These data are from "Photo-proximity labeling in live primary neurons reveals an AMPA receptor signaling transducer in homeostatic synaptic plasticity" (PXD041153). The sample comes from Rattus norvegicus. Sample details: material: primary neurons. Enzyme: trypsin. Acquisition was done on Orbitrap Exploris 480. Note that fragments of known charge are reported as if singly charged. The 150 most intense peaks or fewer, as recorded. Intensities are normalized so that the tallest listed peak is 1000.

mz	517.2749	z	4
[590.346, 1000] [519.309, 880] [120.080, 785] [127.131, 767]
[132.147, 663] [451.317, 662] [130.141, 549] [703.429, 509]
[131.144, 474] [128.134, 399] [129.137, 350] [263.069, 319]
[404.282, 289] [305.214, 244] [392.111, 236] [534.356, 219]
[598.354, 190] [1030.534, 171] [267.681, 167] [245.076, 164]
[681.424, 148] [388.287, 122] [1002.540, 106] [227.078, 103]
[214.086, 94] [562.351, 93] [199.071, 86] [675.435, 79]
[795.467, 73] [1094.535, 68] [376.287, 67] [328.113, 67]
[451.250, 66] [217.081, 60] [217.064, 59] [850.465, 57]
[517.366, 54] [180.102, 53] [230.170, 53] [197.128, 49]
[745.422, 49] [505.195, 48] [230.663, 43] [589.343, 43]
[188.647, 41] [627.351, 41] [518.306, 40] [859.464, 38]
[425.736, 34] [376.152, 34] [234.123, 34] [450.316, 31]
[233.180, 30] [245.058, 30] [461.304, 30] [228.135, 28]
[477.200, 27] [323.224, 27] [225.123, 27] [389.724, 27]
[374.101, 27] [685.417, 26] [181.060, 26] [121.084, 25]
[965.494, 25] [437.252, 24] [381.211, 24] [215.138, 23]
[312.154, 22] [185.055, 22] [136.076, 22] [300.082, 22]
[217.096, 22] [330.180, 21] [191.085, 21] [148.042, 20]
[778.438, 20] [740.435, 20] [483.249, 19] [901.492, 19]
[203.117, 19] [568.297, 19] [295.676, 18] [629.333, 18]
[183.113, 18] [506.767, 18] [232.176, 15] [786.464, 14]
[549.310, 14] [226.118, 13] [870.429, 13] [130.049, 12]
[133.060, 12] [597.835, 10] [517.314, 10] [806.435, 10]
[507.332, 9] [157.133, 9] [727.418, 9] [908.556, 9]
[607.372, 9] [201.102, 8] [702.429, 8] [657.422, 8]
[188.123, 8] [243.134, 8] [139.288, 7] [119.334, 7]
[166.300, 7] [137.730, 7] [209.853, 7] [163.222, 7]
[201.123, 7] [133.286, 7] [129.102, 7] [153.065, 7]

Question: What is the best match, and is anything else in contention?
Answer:
  (+304.21)-VDALM(+15.99)DEINFM(+15.99)K(+304.21): almost certain, 99%

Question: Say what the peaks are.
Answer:
  590.346 b3+
  519.309 b2+
  120.080 Imm-F
  127.131 reporter
  132.147 reporter
  451.317 y1+
  130.141 reporter
  703.429 b4+
  131.144 reporter
  128.134 reporter
  129.137 reporter
  263.069 int. M(+15.99)D
  404.282 b1+
  305.214 intact tag
  392.111 int. M(+15.99)DE
  534.356 y2-CH4SO+
  598.354 y2+
  1030.534 b7-CH4SO+
  245.076 int. DE
  681.424 y3-CH4SO+
  562.351 a3+
  675.435 a4+
  795.467 y4-CH4SO+
  1094.535 b7+
  376.287 a1+
  217.081 int. DE-CO
  850.465 b5+
  745.422 y3+
  505.195 int. LM(+15.99)DE
  859.464 y4+
  376.152 int. LM(+15.99)D
  228.135 int. IN
  225.123 int. EI-H2O
  374.101 int. M(+15.99)DE-H2O
  685.417 b4-H2O+
  121.084 Imm-F isotope
  965.494 b6+
  215.138 int. EI-CO
  901.492 b6-CH4SO+
  786.464 b5-CH4SO+
  908.556 y5-CH4SO+
  243.134 int. EI

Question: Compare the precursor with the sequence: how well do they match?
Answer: The mass error is -0.8 ppm, as the calculated m/z is 517.2753.

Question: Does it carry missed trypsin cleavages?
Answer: No, none.

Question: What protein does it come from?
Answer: Keratin, type II cytoskeletal 5 (Krt5, Q6P6Q2), residues 289 to 300 (other genes whose proteins hold it: 1).

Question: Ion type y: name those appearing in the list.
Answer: y1, y2, y3 and y4.